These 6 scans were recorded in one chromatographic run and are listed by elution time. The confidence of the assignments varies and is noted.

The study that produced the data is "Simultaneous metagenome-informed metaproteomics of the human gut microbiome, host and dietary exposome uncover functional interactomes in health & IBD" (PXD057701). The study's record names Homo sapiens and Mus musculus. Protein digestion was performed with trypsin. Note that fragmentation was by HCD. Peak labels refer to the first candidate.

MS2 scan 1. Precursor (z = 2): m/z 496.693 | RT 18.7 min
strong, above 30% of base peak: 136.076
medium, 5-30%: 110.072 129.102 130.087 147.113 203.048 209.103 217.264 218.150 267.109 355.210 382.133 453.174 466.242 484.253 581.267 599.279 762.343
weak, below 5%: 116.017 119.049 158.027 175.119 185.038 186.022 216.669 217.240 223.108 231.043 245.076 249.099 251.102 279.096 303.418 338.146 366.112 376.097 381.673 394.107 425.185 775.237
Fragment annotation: y1 +K 147.113 | y2 +A 218.150 | y3 +H 355.210 | y4 +E 484.253 | y5 +D 599.279 | y6 +Y 762.343 | y6++ 381.673 | b2 +C(+39.99)S 231.043 | b3 +Y 394.107 | b6 +DEH 775.237 | y1-H2O 129.102 | y1-NH3 130.087 | y4-H2O 466.242 | y5-H2O 581.267 | b3-H2O 376.097 | a1 116.017 | a2 203.048 | a3 366.112 | internal HA 209.103 | internal SY-CO 223.108 | internal DE 245.076 | internal EH-H2O 249.099 | internal SY 251.102 | internal EH 267.109 | internal YD 279.096 | internal EHA 338.146 | internal DEHA 453.174 | imm. H 110.072 | imm. Y 136.076
Peptide matches:
1. C(+39.99)SYDEHAK	0.75
2. other	0.25

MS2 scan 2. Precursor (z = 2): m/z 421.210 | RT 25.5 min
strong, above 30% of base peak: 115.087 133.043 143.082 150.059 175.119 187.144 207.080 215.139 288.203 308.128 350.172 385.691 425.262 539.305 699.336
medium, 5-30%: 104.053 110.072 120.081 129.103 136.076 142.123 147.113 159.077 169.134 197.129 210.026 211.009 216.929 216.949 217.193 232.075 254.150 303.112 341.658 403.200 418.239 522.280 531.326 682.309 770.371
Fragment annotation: y1 +R 175.119 | y2 +L 288.203 | y3 +H 425.262 | y4 +N 539.305 | y5 +C(+57.02) 699.336 | y5++ 350.172 | y6 +A 770.371 | y6++ 385.691 | b2 +AA 143.082 | b3 +C(+57.02) 303.112 | y4-NH3 522.280 | y5-NH3 682.309 | y5-NH3++ 341.658 | a2 115.087 | internal AC(+57.02) 232.075 | imm. H 110.072 | imm. C(cam) 133.043
Peptide matches:
1. AAC(+57.02)NHLR	0.99
Share of listed intensity explained: 54%; Bonds covered: 6 of 6; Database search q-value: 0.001; Peptide ends: one end was not made by the enzyme

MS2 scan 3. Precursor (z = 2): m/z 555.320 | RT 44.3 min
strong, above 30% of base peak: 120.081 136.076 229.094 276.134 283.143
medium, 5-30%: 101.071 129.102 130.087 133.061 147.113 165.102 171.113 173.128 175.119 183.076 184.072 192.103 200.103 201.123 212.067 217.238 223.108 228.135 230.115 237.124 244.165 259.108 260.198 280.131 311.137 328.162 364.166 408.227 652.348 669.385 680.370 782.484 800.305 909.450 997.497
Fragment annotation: y1 +K 147.113 | y2 +P 244.165 | y6 669.385 | y7 +I 782.484 | b2 +NN 229.094 | b3 +V 328.162 | b6 +INP 652.348 | y1-H2O 129.102 | y1-NH3 130.087 | b2-NH3 212.067 | b3-NH3 311.137
Peptide matches:
1. NNVINPTLPK	0.99
Share of listed intensity explained: 25%; Bonds covered: 6 of 9; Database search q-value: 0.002; Peptide ends: one end was not made by the enzyme

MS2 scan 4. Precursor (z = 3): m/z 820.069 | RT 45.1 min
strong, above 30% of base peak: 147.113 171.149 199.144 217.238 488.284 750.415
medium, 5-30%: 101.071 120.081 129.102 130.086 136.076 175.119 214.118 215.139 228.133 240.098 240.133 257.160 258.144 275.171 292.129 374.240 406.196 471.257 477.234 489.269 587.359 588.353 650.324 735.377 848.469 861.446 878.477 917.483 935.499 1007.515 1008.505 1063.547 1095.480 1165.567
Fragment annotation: y1 +K 147.113 | y2 +Q 275.171 | y3 +V 374.240 | y4 +N 488.284 | y5 +V 587.359 | y6 +Y 750.415 | y7 +Q 878.477 | y8 +E 1007.515 | b2 +VV 199.144 | b7 735.377 | b8 +L 848.469 | b9 +S 935.499 | b10 +Q 1063.547 | y1-H2O 129.102 | y1-NH3 130.086 | y2-H2O 257.160 | y2-NH3 258.144 | y4-NH3 471.257 | y7-NH3 861.446 | b9-H2O 917.483 | a2 171.149 | internal VN 214.118 | internal NL 228.133 | internal QY 292.129 | imm. Q 101.071 | imm. Y 136.076
Peptide matches:
1. VVVGEHNLSQN(+0.98)DGTEQYVNVQK	0.85
2. VVVGEHNLSQ(+0.98)NDGTEQYVNVQK	0.05
Share of listed intensity explained: 76%; Bonds covered: 13 of 21; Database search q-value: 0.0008; Protein's organism: Mus musculus

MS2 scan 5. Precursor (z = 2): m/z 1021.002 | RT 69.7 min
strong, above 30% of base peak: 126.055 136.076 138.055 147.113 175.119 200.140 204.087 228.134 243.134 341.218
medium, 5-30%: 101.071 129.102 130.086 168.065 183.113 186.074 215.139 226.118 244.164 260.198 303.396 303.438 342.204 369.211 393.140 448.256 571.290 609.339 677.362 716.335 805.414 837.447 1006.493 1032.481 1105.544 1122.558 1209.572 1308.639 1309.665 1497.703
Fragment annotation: y1 +K 147.113 | y2 +I 260.198 | y4 +GM 448.256 | y6 +TQ 677.362 | y7 +Q 805.414 | y8 +N(+203.08) 1122.558 | y9 +S 1209.572 | y10 +V 1308.639 | b2 +NL 228.134 | b3 +I 341.218 | y1-H2O 129.102 | y1-NH3 130.086 | b6-NH3 716.335 | a2 200.140 | internal NDY 393.140 | imm. Q 101.071 | imm. Y 136.076
Peptide matches:
1. NLINDYVSN(+203.08)QTQGMIK	0.85
2. other	0.15
Share of listed intensity explained: 50%; Bonds covered: 10 of 15; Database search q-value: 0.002; Protein's organism: Mus musculus

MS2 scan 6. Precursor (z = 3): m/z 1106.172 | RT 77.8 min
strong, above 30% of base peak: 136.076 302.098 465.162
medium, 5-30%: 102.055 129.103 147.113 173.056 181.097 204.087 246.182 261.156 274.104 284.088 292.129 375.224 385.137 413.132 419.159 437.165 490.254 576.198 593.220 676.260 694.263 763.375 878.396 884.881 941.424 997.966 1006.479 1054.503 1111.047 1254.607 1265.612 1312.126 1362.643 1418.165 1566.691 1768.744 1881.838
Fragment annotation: y1 +K 147.113 | y2 +V 246.182 | y3 +E 375.224 | y4 +D 490.254 | y6 +C(+57.02)I 763.375 | y7 +D 878.396 | y8 +K 1006.479 | y11 +STA 1265.612 | y14 +GED 1566.691 | y16 +SD 1768.744 | y16++ 884.881 | y17 +L 1881.838 | y17++ 941.424 | y18++ +L 997.966 | y19++ +L 1054.503 | y20++ +I 1111.047 | y23++ +GTE 1254.607 | y24++ +D 1312.126 | y25++ +T 1362.643 | b2 +N(+0.98)G 173.056 | b3 +E 302.098 | b4 +Y 465.162 | b5 +Q 593.220 | b6 +T 694.263 | y1-H2O 129.103 | y26-NH3++ 1418.165 | b3-H2O 284.088 | b5-NH3 576.198 | b6-H2O 676.260 | a3 274.104 | a4 437.165 | internal YQ 292.129 | imm. E 102.055 | imm. Y 136.076
Peptide matches:
1. N(+0.98)GEYQTDGTEILLLSDGEDSTAKDC(+57.02)IDEVK	0.98
Share of listed intensity explained: 88%; Bonds covered: 20 of 29; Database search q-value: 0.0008